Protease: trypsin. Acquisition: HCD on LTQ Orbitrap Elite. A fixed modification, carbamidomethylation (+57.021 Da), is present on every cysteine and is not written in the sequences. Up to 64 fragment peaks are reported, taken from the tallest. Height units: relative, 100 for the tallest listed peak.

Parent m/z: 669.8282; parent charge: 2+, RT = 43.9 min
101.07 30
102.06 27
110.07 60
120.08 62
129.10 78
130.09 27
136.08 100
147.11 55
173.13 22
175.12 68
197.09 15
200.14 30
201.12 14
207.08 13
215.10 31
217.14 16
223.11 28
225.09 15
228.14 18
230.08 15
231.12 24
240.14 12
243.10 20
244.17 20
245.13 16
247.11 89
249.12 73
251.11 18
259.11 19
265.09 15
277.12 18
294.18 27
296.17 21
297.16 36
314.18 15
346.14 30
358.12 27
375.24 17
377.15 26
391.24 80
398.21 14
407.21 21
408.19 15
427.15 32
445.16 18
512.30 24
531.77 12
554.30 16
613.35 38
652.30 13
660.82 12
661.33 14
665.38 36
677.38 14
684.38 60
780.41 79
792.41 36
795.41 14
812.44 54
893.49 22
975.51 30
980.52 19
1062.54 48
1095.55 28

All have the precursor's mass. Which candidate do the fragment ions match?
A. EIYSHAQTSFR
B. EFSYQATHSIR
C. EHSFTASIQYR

Which one? B, EFSYQATHSIR. For the b and y ions, the match counts are 1 for A, 10 for B and 1 for C.

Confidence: confident, 99%
Peak assignments: 101.07: immonium Q, 102.06: a1, 110.07: immonium H, 120.08: immonium F, 136.08: immonium Y, 175.12: y1, 249.12: a2, 259.11: b2-H2O, 277.12: b2, 346.14: b3-H2O, 375.24: y3, 398.21: y7-NH3++, 512.30: y4, 531.77: y9++, 613.35: y5, 660.82: precursor-H2O++, 661.33: precursor-H2O++ isotope, 684.38: y6, 795.41: y7-NH3, 812.44: y7, 975.51: y8, 1062.54: y9